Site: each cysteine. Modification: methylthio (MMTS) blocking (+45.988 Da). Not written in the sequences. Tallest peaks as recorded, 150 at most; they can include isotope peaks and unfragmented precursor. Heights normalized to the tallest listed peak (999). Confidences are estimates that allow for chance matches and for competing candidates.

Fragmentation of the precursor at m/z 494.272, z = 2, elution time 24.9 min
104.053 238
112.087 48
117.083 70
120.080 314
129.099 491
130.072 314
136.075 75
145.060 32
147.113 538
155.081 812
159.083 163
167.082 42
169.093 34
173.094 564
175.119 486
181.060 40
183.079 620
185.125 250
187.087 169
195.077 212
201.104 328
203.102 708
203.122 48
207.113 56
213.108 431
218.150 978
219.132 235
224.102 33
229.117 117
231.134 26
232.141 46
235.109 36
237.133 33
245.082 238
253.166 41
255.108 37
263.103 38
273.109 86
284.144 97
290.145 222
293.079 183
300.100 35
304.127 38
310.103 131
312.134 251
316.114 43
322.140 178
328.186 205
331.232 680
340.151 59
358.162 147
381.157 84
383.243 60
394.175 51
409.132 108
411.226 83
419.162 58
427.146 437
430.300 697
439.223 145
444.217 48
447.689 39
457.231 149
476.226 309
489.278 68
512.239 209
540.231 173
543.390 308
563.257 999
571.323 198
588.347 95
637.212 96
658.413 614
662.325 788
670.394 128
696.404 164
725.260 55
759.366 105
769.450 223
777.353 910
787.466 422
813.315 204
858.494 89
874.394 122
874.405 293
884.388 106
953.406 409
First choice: EAEDIVIAK
Certainty: 99%
Competing matches: none
Mods: none
Chemical formula: C43H74N10O16
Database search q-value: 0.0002
Protein match: Protein disulfide-isomerase (EOD39_0113, A0A444UQJ4)
Neutral mass: 986.529 Da
Stretches of unproven order: none
Peak assignments:
y1: 147.113
a2: 173.094
b2-H2O: 183.079
y2: 218.150
internal AED: 316.114
internal DIV: 328.186
y3: 331.232
internal EDI-H2O: 340.151
internal EDI: 358.162
b4-H2O: 427.146
y4: 430.300
internal EDIV: 457.231
b5-H2O: 540.231
y5: 543.390
y6: 658.413
y7-H2O: 769.450
y7: 787.466
y8: 858.494

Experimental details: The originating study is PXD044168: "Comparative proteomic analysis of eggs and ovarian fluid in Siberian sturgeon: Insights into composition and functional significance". The sample analysed here came from Acipenser baerii. The proteins were cleaved with trypsin. The instrument in this experiment was Orbitrap Exploris 480.